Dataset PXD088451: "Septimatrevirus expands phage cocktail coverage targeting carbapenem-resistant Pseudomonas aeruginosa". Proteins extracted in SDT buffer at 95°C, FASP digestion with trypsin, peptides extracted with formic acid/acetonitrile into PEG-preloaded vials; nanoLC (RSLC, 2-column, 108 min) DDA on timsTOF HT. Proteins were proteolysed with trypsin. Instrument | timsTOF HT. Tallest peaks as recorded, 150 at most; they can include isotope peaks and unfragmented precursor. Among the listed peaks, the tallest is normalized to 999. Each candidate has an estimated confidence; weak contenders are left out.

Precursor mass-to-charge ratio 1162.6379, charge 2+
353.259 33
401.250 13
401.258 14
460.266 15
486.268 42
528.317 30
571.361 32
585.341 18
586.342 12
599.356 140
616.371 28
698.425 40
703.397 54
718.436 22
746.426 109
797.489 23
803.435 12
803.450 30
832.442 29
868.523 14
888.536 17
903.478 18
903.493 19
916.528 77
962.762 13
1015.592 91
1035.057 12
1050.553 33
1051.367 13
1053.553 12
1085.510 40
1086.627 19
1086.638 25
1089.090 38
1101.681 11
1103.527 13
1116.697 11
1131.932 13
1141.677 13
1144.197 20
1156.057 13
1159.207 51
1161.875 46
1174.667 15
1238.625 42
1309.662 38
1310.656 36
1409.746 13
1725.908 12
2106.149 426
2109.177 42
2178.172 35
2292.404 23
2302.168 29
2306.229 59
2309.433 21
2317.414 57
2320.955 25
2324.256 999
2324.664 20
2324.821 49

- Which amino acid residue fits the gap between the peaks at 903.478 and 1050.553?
  A residue mass of 147.068, that of phenylalanine (F), matches the observed gap of 147.075.

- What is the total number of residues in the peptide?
  23 amino acid residues.

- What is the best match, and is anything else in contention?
  FAPLGIFGLVASTFAESGVEALK
Confidence: high

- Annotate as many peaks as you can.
  y6	616.371
y7 +S	703.397
y8 +E	832.442
y9 +A	903.478
y10 +F	1050.553
y12 +ST	1238.625
y13 +A	1309.662
y17	1725.908
y21	2106.149
y22 2+ +A	1089.090
b5	486.268
b6 +I	599.356
b7 +F	746.426
b8 +G	803.450
b9 +L	916.528
b10 +V	1015.592
b11 +A	1086.638
b22	2178.172
a6	571.361
a9	888.536
p	2324.256
internal PLGIF	528.317
internal PLGIFG	585.341
internal PLGIFG M+1	586.342
y13 M+1	1310.656

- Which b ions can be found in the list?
  b5, b6, b7, b8, b9, b10, b11 and b22.